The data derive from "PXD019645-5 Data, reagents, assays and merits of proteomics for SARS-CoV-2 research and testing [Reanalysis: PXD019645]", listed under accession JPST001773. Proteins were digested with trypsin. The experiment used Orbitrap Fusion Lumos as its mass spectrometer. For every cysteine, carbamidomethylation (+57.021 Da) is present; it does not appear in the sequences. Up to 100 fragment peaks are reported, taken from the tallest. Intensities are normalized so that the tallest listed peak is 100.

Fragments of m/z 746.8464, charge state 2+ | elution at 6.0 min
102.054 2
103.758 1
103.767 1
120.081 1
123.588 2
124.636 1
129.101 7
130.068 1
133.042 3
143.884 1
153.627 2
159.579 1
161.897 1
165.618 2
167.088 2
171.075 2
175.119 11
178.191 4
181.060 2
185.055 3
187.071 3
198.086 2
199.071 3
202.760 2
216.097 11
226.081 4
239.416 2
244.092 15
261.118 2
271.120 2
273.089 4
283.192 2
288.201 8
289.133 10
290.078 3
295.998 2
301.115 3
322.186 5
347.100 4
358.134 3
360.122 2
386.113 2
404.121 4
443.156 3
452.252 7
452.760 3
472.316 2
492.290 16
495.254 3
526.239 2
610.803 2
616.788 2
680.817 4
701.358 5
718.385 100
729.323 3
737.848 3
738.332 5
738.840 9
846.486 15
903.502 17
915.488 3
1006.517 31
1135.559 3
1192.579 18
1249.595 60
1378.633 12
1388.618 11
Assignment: NEGGECKPEGLFR - almost certain, 99%
Modifications: only the fixed ones; Share of listed intensity explained: 75%; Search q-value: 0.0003; Observed mass: 1491.678 Da
Annotated peaks:
102.05 → Imm-E
120.08 → Imm-F
133.04 → Imm-C(cam)
175.12 → y1
187.07 → int. EG
216.10 → a2
226.08 → b2-H2O
244.09 → b2
289.13 → int. CK
290.08 → int. EC
301.12 → b3
322.19 → y2
347.10 → int. GEC
358.13 → b4
404.12 → int. GGEC
492.29 → y4
495.25 → y8-NH3(2+)
616.79 → y11-NH3(2+)
680.82 → y12-H2O(2+)
701.36 → y6-NH3
718.39 → y6
737.85 → prec-H2O(2+)
738.33 → prec-NH3(2+)
738.84 → prec-NH3(2+) iso1
846.49 → y7
1006.52 → y8
1135.56 → y9
1192.58 → y10
1249.60 → y11
1378.63 → y12